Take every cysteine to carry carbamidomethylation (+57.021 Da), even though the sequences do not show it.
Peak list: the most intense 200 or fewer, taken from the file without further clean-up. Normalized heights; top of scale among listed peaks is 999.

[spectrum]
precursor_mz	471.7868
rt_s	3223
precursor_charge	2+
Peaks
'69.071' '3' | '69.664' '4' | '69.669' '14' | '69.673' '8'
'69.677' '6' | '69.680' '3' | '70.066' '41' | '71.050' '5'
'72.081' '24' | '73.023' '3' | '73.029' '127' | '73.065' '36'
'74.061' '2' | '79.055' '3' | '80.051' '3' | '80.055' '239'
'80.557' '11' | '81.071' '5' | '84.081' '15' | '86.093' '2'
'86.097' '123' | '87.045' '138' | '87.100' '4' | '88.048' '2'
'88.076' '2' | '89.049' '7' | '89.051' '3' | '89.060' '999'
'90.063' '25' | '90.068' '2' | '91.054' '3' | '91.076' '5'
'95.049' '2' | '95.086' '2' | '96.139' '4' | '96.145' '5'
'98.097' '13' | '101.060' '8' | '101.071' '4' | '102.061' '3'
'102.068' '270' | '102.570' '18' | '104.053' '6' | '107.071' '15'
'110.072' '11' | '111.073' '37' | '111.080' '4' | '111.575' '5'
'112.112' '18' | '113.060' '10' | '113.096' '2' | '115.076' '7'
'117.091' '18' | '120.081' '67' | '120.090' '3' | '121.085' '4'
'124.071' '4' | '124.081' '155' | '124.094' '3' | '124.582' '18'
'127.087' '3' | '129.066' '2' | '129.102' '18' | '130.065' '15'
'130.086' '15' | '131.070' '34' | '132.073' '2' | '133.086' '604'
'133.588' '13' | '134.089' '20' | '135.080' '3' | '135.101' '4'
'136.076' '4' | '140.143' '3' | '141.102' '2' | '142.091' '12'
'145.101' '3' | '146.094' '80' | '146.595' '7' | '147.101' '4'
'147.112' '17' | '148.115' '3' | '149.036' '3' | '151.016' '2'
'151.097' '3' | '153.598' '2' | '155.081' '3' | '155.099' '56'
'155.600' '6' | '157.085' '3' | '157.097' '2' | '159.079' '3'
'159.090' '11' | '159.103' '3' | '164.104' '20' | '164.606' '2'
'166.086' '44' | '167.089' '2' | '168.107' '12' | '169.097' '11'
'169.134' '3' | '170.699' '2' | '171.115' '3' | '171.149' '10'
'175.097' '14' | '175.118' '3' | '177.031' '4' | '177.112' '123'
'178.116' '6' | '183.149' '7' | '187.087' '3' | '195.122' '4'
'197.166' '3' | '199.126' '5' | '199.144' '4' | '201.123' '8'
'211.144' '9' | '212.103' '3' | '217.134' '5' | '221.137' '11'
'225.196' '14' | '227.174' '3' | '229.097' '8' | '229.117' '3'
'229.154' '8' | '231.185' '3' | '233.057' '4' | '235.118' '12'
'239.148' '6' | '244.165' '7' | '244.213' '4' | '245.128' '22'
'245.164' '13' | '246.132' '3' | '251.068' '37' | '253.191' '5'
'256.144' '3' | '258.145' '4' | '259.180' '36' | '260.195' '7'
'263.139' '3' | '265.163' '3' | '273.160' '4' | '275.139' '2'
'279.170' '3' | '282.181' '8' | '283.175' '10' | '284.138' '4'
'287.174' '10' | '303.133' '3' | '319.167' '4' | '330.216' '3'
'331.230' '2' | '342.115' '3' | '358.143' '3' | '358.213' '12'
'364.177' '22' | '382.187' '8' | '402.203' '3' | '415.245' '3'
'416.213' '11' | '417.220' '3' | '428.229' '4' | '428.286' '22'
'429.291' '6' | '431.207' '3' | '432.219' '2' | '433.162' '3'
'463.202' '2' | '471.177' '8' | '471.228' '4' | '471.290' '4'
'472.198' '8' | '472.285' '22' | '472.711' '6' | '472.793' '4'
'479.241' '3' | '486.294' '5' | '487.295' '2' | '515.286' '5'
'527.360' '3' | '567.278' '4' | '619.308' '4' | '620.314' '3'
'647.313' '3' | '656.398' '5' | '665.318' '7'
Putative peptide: (+26.02)-IFEVPALK [35%]
Peak labels: 70.066 immonium P; 72.081 immonium V; 84.081 immonium K-NH3; 86.097 immonium L/I; 87.100 immonium L/I 13C; 112.112 a(1); 120.081 immonium F; 121.085 immonium F 13C; 129.102 y(1)-H2O; 130.086 y(1)-NH3; 147.112 y(1); 148.115 y(1) 13C; 259.180 a(2); 260.195 y(2); 287.174 b(2); 331.230 y(3); 416.213 b(3); 417.220 b(3) 13C; 428.286 y(4); 429.291 y(4) 13C; 487.295 a(4); 515.286 b(4); 527.360 y(5); 656.398 y(6)

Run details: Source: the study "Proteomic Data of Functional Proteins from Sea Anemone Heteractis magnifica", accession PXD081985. Peptides were generated by digestion with trypsin. How were the spectra acquired? On Q Exactive, using HCD.